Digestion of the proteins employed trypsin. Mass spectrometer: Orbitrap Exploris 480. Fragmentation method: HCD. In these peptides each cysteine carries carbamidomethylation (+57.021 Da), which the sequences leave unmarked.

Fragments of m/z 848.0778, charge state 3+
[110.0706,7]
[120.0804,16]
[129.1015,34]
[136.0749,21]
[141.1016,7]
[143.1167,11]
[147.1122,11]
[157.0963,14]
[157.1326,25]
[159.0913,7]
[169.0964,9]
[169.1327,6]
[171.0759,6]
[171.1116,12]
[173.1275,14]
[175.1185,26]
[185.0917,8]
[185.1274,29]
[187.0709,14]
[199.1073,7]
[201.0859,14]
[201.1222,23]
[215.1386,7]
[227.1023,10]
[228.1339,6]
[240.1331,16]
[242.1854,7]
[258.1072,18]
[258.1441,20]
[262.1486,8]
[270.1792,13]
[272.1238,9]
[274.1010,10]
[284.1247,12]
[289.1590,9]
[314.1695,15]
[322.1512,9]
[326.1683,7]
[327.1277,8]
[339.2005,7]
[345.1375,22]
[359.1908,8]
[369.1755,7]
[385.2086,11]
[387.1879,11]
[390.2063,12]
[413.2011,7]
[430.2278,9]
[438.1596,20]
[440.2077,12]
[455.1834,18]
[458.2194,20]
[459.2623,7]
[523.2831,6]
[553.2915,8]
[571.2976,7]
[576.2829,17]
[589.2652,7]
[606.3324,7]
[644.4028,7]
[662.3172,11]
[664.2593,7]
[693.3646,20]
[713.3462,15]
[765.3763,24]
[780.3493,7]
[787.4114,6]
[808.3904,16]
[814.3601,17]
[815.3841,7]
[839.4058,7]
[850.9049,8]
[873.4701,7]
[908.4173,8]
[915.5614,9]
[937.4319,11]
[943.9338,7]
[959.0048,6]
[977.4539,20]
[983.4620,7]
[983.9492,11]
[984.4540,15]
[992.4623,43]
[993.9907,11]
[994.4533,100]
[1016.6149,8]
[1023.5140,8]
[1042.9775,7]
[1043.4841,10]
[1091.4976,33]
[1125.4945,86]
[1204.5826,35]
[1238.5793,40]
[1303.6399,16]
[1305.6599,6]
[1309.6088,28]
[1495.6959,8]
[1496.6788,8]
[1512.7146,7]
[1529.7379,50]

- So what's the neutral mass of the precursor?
  The expression (m/z − 1.00728) × 3 evaluates to 2541.212 Da.

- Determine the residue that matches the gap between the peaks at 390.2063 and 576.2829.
  A residue mass of 186.0793, that of tryptophan (W), matches the observed gap of 186.0766.

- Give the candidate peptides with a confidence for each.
  VGLSTTPADGNPEVLNYTHWQSR
Probability: 99%

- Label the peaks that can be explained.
  imm H 110.0706, a_2 129.1015, imm Y 136.0749, b_2 157.0963, imm W 159.0913, y_1 175.1185, int(GLS-18) 240.1331, a_3 242.1854, int(GLS) 258.1441, y_2 262.1486, b_3 270.1792, int(PAD) 284.1247, int(PEV) 326.1683, b_4-18 339.2005, int(GLST) 359.1908, int(STTP) 387.1879, y_3 390.2063, int(NPEV) 440.2077, int(PADGN) 455.1834, int(PEVLN) 553.2915, y_4 576.2829, y_5 713.3462, y_12(2+) 765.3763, y_14(2+) 850.9049, y_15(2+) 908.4173, y_16(2+) 943.9338, y_7 977.4539, y_17-18(2+) 983.4620, y_17-17(2+) 983.9492, y_17-17(2+) isotope 984.4540, y_17(2+) 992.4623, y_18(2+) 1042.9775, y_18(2+) isotope 1043.4841, y_8 1091.4976, y_9 1204.5826, y_10 1303.6399, y_12-17 1512.7146, y_12 1529.7379

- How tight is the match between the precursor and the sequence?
  With a calculated m/z of 848.0822, the error comes to -5.2 ppm.

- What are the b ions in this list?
  b2 and b3.

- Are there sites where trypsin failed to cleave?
  None present.